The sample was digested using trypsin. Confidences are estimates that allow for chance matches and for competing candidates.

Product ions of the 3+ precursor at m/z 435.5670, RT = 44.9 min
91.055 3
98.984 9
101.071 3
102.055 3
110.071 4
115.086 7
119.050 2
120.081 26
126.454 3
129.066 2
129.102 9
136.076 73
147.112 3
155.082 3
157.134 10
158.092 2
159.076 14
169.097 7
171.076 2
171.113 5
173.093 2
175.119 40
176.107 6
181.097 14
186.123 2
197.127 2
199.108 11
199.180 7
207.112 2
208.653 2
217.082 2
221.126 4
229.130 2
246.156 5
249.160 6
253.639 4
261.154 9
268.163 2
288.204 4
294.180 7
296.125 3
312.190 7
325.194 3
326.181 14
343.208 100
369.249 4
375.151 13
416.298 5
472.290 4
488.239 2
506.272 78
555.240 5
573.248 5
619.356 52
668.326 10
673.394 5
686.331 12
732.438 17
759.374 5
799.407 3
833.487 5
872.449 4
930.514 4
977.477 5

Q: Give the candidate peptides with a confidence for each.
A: ASTDPTLLYPAR (secure, 99%)

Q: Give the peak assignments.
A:
Imm-Y	136.076
y1-NH3	158.092
b2	159.076
internal PA	169.097
internal PT-CO	171.113
y1	175.119
internal PT-H2O	181.097
internal PT	199.108
internal TD	217.082
y2-NH3	229.130
y2	246.156
y4^2+	253.639
internal PTL-H2O	294.180
internal PTL	312.190
y3-NH3	326.181
y3	343.208
b4	375.151
y4	506.272
b6-H2O	555.240
b6	573.248
y5	619.356
b7-H2O	668.326
b7	686.331
y6	732.438
y7	833.487

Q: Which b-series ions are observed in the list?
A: b2, b4, b6 and b7.